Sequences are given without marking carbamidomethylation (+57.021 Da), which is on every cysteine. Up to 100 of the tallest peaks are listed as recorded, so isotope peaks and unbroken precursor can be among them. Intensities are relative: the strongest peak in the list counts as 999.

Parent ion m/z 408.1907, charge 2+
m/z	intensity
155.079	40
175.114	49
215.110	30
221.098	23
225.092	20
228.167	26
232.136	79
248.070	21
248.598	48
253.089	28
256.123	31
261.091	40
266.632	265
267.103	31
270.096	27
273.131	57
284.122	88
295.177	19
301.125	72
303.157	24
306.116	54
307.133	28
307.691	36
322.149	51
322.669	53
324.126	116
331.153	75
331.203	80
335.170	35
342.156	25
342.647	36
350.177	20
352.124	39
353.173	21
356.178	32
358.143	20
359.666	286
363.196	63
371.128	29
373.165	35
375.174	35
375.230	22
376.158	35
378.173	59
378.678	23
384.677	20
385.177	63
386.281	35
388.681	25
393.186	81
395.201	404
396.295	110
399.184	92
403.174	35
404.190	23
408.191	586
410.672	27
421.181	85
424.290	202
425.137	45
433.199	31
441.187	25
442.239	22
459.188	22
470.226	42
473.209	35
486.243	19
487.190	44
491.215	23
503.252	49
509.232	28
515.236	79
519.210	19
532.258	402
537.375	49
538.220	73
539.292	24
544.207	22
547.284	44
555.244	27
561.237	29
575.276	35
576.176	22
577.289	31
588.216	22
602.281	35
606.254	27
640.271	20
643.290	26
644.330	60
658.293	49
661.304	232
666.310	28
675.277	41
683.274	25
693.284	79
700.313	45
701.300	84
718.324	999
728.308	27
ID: PGEHYGR
Est. probability: 98%
Close rivals: nothing close
PTMs: none; Elemental formula: C35H50N12O11; Precursor error: -6.6 ppm
Peak annotations: 155.079 b2; 175.114 y1; 215.110 y2-NH3; 232.136 y2; 256.123 a3; 266.632 y4++; 273.131 internal HY-CO; 284.122 b3; 301.125 internal HY; 306.116 internal GEH-H2O; 322.149 y5-H2O++; 324.126 internal GEH; 331.153 y5++; 359.666 y6++; 378.173 y3-NH3; 393.186 a4; 395.201 y3; 399.184 p-H2O++; 403.174 b4-H2O; 408.191 p++; 421.181 b4; 487.190 internal GEHY; 515.236 y4-NH3; 532.258 y4; 643.290 y5-H2O; 661.304 y5; 700.313 y6-H2O; 701.300 y6-NH3; 718.324 y6

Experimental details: The biological source of the sample is Pseudomonas phage LUZ19. Proteolysis was carried out with trypsin. The instrument was impact II.